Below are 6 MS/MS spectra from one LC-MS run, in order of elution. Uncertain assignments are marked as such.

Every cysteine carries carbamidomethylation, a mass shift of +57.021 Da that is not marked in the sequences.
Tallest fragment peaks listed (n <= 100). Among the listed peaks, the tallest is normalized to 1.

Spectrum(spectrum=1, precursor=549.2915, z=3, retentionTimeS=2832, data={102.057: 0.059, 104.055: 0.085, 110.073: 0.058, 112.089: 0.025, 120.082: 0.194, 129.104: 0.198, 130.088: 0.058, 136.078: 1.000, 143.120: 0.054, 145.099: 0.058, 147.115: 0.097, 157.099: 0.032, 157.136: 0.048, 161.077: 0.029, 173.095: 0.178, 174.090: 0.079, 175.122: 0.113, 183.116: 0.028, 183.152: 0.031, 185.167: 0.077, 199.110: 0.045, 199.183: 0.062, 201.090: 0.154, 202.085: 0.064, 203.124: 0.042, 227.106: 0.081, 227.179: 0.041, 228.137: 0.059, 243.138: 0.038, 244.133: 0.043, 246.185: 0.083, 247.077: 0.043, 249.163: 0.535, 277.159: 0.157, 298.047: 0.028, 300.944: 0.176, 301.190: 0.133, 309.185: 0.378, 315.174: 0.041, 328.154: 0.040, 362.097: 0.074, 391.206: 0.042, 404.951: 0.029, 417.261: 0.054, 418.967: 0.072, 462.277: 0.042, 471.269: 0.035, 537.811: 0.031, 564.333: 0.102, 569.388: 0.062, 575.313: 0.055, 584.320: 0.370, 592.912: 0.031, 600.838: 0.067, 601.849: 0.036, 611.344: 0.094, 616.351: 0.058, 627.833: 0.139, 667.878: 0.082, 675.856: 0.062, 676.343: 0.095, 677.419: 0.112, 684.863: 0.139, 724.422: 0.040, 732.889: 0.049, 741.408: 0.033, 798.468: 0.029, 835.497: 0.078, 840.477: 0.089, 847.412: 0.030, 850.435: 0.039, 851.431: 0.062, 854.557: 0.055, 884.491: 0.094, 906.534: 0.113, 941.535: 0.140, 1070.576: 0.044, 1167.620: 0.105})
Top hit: YLNSPETYLFNKR picked at isotope +1
Confidence in the match: almost certain, 99%
Assignments: 102.057 immonium E; 112.089 immonium R-NH3; 120.082 immonium F; 136.078 immonium Y; 174.090 int(NS-CO); 175.122 y1; 199.110 int(PE-CO); 202.085 int(NS); 227.106 int(PE); 228.137 int(LN); 249.163 a2; 277.159 b2; 328.154 int(PET); 391.206 b3; 417.261 y3; 471.269 y7^2; 564.333 y4; 575.313 y9-H2O^2; 584.320 y9^2; 627.833 y10^2; 675.856 y11-H2O^2; 676.343 y11-NH3^2; 677.419 y5; 684.863 y11^2; 732.889 y12-NH3^2; 741.408 y12^2; 840.477 y6; 941.535 y7; 1070.576 y8; 1167.620 y9

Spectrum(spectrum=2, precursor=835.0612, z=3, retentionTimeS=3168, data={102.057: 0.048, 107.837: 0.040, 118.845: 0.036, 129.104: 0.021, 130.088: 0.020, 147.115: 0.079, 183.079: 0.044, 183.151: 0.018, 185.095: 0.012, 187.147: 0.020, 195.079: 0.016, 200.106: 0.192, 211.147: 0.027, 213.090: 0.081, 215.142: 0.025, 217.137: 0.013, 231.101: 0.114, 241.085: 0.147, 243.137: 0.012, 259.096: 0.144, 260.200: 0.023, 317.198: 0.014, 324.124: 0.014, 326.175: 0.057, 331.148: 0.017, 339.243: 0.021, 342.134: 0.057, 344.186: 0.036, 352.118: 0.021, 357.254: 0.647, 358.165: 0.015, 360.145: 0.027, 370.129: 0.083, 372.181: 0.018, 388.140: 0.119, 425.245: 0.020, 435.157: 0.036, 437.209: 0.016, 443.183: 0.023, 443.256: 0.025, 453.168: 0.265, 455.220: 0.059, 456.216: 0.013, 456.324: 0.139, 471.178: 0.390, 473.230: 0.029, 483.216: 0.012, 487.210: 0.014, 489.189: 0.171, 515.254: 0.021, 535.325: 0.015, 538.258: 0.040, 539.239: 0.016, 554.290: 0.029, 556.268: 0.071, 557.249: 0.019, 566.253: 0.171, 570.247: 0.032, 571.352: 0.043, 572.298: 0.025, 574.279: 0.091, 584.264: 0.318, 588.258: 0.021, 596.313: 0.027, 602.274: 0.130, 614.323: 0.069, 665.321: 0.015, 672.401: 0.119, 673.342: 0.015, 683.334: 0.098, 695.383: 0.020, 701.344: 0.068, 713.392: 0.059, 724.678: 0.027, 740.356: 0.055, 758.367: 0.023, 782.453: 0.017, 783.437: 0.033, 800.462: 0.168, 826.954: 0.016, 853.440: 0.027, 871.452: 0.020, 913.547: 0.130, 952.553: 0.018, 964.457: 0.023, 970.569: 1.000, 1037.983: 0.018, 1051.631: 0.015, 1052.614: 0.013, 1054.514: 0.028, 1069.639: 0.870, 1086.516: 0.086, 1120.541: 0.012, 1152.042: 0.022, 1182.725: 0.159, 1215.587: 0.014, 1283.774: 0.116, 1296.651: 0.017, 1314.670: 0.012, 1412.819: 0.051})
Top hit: AQMPFGSIVAEAGEKEYM(+15.99)DDAAR picked at isotope +1
Confidence in the match: about even, 40%
Assignments: 102.057 immonium E; 183.079 b2-NH3; 200.106 b2; 317.198 y3; 331.148 b3; 724.678 y20^3; 964.457 y18^2; 1037.983 y19^2; 1054.514 y20-CH4SO^2; 1086.516 y20^2; 1152.042 y21^2

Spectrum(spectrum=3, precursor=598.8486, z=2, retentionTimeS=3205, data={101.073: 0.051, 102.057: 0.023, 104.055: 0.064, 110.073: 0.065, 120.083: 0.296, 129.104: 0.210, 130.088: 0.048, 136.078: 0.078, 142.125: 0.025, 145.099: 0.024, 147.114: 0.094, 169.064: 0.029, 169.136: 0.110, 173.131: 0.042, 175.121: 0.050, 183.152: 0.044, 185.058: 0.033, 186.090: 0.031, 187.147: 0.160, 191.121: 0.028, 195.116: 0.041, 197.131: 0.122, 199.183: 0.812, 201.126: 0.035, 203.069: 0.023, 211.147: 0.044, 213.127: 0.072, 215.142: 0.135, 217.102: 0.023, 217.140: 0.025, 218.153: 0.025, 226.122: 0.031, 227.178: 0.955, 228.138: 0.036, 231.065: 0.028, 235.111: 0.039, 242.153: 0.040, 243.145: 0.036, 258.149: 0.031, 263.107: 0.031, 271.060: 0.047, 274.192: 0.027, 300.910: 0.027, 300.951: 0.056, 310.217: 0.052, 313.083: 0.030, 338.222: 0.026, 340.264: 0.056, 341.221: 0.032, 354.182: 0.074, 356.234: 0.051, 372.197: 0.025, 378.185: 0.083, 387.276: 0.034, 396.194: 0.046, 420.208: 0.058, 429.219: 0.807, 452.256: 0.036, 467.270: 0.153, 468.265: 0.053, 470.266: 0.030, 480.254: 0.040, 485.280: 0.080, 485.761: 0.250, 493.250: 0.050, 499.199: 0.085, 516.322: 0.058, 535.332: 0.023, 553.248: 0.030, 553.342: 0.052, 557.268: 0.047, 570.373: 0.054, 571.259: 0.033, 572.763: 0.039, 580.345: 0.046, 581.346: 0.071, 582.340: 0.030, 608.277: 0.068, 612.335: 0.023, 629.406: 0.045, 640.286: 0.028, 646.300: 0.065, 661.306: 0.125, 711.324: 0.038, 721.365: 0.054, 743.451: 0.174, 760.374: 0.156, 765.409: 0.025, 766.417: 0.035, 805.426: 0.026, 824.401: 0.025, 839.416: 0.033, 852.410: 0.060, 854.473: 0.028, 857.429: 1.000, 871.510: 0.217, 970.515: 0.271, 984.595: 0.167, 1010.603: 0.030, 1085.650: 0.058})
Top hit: LILPVD(-18.01)SVCAK
Confidence in the match: about even, 55%
Other candidates: LILPVDS(-18.01)VCAK - less likely, 30%
The doubt is over which residue is modified.
Assignments for the first candidate: 129.104 y1-H2O; 130.088 y1-NH3; 147.114 y1; 169.136 int(PV-CO); 183.152 int(LP-CO); 185.058 int(D(-18.01)S); 197.131 int(PV); 199.183 a2; 201.126 y2-NH3; 211.147 int(LP); 218.153 y2; 227.178 b2; 310.217 int(LPV); 340.264 b3; 378.185 y3; 420.208 y8-H2O^2; 429.219 y8^2; 480.254 int(PVD(-18.01)SV); 485.761 y9^2; 640.286 int(PVD(-18.01)SVC); 661.306 y6; 760.374 y7; 839.416 y8-H2O; 857.429 y8; 970.515 y9

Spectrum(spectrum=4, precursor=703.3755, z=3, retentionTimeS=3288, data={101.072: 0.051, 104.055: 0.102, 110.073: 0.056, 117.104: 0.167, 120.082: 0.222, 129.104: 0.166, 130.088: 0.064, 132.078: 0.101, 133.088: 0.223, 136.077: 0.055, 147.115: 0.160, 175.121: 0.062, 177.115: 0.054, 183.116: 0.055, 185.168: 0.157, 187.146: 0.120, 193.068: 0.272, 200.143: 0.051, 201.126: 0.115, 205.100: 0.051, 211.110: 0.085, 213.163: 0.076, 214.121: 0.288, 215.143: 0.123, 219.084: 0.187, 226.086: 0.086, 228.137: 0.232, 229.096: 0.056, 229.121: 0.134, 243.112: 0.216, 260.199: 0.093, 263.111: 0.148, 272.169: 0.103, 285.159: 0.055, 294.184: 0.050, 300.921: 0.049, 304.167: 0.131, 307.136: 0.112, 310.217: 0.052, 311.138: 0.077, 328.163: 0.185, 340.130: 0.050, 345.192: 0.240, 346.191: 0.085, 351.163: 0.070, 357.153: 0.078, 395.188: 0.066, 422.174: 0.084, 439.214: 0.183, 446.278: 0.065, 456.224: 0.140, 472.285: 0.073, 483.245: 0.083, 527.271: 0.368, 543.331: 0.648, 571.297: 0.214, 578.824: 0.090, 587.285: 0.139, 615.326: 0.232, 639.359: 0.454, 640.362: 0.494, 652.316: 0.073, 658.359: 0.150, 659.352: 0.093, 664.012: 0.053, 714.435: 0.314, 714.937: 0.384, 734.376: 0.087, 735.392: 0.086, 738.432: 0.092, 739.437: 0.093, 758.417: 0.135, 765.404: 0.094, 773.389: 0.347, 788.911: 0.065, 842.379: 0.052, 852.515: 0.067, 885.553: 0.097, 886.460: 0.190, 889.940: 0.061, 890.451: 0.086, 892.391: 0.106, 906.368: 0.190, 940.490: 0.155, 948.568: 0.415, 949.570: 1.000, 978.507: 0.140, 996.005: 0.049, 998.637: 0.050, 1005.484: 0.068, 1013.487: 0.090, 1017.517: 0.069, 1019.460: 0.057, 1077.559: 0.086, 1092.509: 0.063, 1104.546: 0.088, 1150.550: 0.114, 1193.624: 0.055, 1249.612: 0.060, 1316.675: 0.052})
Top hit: VQGFVVDIVHSTDYTGELK picked at isotope +1
Confidence in the match: highly likely, 90%
Assignments: 101.072 immonium Q; 110.073 immonium H; 120.082 immonium F; 129.104 y1-H2O; 130.088 y1-NH3; 136.077 immonium Y; 147.115 y1; 200.143 a2; 211.110 b2-NH3; 228.137 b2; 260.199 y2; 285.159 b3; 788.911 y14^2; 940.490 y17^2; 996.005 y18-NH3^2; 1013.487 y9; 1150.550 y10; 1249.612 y11

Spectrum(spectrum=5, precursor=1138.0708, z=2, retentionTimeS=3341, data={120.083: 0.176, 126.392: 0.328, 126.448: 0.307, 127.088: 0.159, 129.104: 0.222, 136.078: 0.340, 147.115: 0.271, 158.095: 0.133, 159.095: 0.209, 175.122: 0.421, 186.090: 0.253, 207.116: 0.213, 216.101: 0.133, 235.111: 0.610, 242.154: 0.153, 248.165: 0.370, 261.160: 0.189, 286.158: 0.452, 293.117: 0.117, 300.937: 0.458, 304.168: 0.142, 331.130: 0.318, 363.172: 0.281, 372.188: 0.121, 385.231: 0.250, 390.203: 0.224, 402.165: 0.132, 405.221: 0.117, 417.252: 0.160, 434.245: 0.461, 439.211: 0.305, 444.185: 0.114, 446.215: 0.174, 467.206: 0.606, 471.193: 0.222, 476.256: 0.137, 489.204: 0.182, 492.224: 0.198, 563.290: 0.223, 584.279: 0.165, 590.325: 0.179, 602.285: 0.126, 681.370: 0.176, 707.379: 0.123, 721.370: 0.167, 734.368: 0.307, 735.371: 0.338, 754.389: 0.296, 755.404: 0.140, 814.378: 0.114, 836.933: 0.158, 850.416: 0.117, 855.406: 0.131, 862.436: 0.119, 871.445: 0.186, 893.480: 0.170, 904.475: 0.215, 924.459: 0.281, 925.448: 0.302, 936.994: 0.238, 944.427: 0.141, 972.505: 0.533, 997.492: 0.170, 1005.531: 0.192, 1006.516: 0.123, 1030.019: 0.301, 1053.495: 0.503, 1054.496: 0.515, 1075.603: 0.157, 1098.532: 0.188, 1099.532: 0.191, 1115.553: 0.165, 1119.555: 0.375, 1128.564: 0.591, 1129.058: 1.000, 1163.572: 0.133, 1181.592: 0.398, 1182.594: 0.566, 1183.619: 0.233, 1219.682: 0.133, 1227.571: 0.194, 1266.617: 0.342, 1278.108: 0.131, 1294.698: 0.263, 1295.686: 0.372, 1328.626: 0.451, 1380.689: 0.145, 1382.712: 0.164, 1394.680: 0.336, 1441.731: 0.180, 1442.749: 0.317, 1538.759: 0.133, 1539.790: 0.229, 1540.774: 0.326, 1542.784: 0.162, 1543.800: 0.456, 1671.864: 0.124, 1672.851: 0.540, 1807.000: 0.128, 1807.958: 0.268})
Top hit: TNDASIETFLKENETYIER picked at isotope +2
Confidence in the match: more likely than not, 75%
Other candidates: TNDASIETFLKEN(+0.98)ETYIER picked at isotope +1 - less likely, 25%
Deamidation and a 13C precursor both add about 1 Da.
Assignments for the first candidate: 120.083 immonium F; 136.078 immonium Y; 158.095 y1-NH3; 175.122 y1; 216.101 b2; 286.158 y2-H2O; 304.168 y2; 331.130 b3; 402.165 b4; 417.252 y3; 471.193 b5-H2O; 489.204 b5; 563.290 y4-NH3; 584.279 b6-H2O; 602.285 b6; 681.370 y5; 721.370 y11^2; 814.378 b8-H2O; 924.459 y7; 1053.495 y8; 1054.496 y8 M+1; 1128.564 precursor-NH3^2; 1129.058 precursor-NH3^2 M+1; 1163.572 y9-H2O; 1181.592 y9; 1182.594 y9 M+1; 1294.698 y10; 1441.731 y11; 1542.784 y12; 1543.800 y12 M+1; 1671.864 y13

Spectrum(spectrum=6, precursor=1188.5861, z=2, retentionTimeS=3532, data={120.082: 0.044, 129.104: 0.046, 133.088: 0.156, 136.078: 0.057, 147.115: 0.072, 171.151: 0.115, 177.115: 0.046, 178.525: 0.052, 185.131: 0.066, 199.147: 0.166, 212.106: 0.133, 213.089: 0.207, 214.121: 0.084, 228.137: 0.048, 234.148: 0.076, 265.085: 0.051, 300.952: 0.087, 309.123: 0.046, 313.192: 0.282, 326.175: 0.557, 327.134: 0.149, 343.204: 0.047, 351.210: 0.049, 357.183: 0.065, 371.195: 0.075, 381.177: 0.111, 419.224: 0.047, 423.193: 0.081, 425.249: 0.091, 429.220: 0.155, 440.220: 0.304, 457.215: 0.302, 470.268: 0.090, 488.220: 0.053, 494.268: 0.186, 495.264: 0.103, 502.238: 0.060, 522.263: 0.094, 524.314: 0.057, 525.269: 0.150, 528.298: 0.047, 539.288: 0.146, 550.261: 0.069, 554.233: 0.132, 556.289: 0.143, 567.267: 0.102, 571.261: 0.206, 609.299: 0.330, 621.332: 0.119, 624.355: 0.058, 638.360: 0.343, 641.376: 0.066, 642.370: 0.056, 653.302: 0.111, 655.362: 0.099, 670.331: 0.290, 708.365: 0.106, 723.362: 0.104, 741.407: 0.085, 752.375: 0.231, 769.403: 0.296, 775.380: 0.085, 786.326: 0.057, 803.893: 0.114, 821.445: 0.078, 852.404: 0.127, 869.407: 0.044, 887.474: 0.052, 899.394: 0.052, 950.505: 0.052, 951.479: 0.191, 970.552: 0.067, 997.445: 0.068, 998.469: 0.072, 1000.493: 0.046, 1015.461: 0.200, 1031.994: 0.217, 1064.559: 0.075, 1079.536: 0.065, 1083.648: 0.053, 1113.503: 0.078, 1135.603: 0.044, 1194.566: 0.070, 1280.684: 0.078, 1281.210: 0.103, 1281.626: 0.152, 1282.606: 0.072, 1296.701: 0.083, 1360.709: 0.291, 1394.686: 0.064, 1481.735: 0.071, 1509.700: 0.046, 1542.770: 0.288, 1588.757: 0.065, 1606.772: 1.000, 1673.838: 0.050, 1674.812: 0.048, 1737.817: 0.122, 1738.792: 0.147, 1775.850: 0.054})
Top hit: IAVDAMGGDNAPQAIVEGVM(+15.99)MAAK picked at isotope +1
Confidence in the match: less likely, 35%
Other candidates: IAVDAMGGDN(+0.98)APQAIVEGVMM(+15.99)AAK - less likely, 30%; IAVDAMGGDN(+0.98)APQAIVEGVM(+15.99)MAAK - less likely, 20%
Assignments for the first candidate: 129.104 y1-H2O; 147.115 y1; 185.131 b2; 470.268 b5; 567.267 y5; 723.362 y7; 852.404 y8; 887.474 y9-CH4SO; 951.479 y9; 997.445 b11-H2O; 1015.461 b11; 1064.559 y10; 1135.603 y11; 1360.709 y13
Probably co-isolated: VVNPDLMPDLSDEELVDLM(+15.99)SK (2+, m/z 1188.07): 199.147 b2; 234.148 y2; 313.192 b3; 494.268 y4; 609.299 y5; 638.360 b6; 708.365 y6; 769.403 b7; 1079.536 y9; 1194.566 y10; 1394.686 y12; 1606.772 y14; 1737.817 y15

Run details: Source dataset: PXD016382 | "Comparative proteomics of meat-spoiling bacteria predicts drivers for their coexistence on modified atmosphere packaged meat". Experimental condition: material: bacterial cells; medium: meat simulation medium; time: exponential growth phase. Enzyme: trypsin. Spectra from Q Exactive HF-X, fragmentation method HCD.